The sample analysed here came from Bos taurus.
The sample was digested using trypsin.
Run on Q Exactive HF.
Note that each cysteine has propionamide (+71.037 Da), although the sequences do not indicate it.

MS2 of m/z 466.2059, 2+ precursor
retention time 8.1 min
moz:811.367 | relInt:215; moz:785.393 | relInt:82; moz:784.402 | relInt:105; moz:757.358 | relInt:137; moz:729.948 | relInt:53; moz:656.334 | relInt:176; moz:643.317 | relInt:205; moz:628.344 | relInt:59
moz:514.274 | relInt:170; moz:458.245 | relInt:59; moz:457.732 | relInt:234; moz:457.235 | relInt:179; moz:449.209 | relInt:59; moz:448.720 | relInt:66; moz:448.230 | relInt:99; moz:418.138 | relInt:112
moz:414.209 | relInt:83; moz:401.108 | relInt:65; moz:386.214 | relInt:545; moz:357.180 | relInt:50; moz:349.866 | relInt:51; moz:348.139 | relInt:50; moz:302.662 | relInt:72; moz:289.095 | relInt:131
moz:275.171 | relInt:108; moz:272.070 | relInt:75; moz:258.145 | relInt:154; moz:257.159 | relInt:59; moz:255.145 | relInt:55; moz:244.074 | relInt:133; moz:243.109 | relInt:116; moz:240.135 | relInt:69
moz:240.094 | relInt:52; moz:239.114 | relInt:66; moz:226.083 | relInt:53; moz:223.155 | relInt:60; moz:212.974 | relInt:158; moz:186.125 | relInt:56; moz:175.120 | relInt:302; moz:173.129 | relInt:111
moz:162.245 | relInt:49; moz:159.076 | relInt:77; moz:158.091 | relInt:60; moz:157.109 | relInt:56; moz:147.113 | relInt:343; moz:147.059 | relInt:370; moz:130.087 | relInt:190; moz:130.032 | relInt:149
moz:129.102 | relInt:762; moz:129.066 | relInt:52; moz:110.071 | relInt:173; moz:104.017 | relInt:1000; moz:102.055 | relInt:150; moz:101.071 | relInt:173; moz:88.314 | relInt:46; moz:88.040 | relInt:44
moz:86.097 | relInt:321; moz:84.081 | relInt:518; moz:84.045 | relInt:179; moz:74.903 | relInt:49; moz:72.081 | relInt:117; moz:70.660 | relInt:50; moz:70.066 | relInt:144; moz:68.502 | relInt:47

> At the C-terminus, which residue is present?
Arginine, written R.

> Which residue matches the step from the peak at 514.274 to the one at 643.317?
The residue matching the gap of 129.043 is glutamate (E), residue mass 129.043.

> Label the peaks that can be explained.
175.120 y1 +R; 386.214 y3 +PN; 514.274 y4 +Q; 643.317 y5 +E; 757.358 y6 +N; 289.095 b2 +CN; 418.138 b3 +E; 157.109 y1-18; 158.091 y1-17; 272.070 b2-17; 401.108 b3-17; 147.059 a1; 70.066 immonium P; 84.045 immonium E-18; 101.071 immonium Q; 102.055 immonium E

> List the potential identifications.
CNEQPNR
Posterior probability: 0.99